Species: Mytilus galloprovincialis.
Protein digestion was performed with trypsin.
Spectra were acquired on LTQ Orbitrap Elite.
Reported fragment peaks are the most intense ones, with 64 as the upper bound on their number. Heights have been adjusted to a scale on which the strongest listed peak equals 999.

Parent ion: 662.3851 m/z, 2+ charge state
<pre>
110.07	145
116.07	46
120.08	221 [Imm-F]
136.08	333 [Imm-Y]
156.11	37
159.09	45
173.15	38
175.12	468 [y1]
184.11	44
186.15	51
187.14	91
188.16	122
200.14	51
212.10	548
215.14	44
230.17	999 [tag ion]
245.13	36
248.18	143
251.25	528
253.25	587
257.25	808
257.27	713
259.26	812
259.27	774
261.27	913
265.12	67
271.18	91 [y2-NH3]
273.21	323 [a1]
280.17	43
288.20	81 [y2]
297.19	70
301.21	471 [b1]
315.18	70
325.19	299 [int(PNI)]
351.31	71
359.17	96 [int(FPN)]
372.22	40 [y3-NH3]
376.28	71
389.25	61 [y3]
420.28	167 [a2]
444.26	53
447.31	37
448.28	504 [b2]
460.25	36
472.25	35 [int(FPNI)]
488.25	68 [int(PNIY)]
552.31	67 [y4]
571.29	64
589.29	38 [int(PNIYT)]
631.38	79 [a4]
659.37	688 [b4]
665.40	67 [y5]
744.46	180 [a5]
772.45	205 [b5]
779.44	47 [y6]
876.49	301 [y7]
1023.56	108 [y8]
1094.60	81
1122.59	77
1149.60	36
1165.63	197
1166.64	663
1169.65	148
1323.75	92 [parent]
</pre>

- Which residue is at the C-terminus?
  R = arginine.

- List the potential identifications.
  1. (tmt)-AFPNIYTIR (confidence 99%)

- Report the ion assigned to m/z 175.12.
  The ion y1 gives the peak at m/z 175.12; it corresponds to the last residue (R), charge 1+.